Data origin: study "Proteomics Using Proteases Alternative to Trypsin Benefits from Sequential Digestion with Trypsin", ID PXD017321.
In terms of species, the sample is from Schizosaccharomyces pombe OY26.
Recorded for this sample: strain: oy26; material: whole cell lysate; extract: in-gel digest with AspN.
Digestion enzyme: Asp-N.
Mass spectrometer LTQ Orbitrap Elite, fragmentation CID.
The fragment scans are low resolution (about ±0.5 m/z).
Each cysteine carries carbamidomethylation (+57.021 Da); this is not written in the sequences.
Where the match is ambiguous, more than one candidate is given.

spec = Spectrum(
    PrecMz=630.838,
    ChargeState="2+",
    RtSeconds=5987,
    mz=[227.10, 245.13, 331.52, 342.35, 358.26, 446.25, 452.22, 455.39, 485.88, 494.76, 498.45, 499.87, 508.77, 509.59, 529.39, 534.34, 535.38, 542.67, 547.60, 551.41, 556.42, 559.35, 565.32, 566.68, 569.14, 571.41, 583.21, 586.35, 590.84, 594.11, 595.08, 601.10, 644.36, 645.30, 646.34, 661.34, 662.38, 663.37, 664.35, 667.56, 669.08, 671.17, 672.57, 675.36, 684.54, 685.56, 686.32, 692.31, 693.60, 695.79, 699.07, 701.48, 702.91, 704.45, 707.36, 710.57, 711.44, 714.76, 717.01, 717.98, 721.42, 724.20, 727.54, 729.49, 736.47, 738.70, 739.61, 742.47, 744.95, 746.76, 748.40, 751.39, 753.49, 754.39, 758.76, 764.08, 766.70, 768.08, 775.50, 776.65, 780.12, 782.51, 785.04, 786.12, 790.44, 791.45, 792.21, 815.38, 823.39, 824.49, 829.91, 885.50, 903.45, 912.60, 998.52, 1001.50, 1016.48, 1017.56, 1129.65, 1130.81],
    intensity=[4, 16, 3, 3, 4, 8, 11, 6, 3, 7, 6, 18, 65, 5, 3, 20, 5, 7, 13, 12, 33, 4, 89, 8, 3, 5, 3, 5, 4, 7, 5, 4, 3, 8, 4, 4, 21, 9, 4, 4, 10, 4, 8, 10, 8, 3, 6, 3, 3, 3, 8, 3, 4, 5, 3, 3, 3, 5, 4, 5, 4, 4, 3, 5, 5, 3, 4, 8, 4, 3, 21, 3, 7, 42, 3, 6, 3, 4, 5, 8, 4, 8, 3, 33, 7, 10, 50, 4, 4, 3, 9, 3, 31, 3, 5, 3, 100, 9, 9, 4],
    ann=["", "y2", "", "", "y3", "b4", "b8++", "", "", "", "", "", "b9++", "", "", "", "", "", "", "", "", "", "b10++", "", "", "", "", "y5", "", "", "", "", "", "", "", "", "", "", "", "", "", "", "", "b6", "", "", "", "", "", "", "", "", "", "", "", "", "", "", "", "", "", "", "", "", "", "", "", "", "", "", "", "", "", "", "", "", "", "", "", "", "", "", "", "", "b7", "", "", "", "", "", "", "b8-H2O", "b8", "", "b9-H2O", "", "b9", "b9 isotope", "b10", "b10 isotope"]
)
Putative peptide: DSDKTQDLLLL
Chance of being right: 99%
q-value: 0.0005; Organism: Schizosaccharomyces pombe; Precursor neutral mass: 1259.661 Da; Order not shown by the fragments: D1-K4, T5-Q6